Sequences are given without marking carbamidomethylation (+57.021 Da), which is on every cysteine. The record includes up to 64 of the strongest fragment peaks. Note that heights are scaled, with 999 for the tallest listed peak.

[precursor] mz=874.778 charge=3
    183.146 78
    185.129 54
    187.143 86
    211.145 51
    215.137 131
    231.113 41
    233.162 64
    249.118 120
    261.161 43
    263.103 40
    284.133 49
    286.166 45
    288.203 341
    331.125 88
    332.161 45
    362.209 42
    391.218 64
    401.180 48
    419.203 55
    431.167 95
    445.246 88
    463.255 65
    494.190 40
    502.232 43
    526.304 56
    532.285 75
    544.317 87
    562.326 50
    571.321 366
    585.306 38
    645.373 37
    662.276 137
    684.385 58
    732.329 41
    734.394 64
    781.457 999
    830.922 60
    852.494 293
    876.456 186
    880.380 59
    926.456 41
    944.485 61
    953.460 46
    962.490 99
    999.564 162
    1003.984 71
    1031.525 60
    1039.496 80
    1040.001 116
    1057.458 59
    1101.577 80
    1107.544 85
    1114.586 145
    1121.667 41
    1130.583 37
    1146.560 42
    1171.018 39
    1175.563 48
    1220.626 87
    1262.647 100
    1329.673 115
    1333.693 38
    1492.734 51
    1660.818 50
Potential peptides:
* TLFTVSAGGQPAYSQDFAPLPADIR, probability 99%
Theoretical neutral mass: 2621.3126 Da
Matched intensity: 62%
Backbone bonds with an ion: 13 of 24
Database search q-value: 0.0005
Protein's organism: Escherichia coli
Measured neutral mass: 2621.312 Da
Labelled peaks: {"y_2": 288.20, "y_5": 571.32, "y_5++": 286.17, "y_7": 781.46, "y_8": 852.49, "y_9": 999.56, "y_10": 1114.59, "y_12": 1329.67, "y_13": 1492.73, "y_15": 1660.82, "y_15++": 830.92, "b_2": 215.14, "b_3": 362.21, "b_4": 463.26, "b_5": 562.33, "b_10": 962.49, "b_12": 1130.58, "b_4-H2O": 445.25, "b_5-H2O": 544.32, "b_10-H2O": 944.49, "a_2": 187.14, "internal PL": 211.15, "internal LF": 261.16, "internal DF": 263.10, "internal SQD": 331.13, "internal PAY": 332.16, "internal YSQD": 494.19, "internal PAYSQD": 662.28}

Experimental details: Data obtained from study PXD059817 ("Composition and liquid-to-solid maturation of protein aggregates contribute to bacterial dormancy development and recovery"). The sample was sourced from Escherichia coli. Cells lysed by homogenizer and sonication; aggregate pellet washed with Triton X-100/deoxycholate, solubilized in 8 M urea, reduced, alkylated, trypsin digested, C18 cleaned; nano-LC C18 reverse phase, Q Exactive HF positive mode DDA top 10. The sample: material: cells; extract: insoluble protein aggregates (detergent-washed pellet). The protein sample was treated with trypsin for digestion. What were the spectra measured on? Q Exactive HF.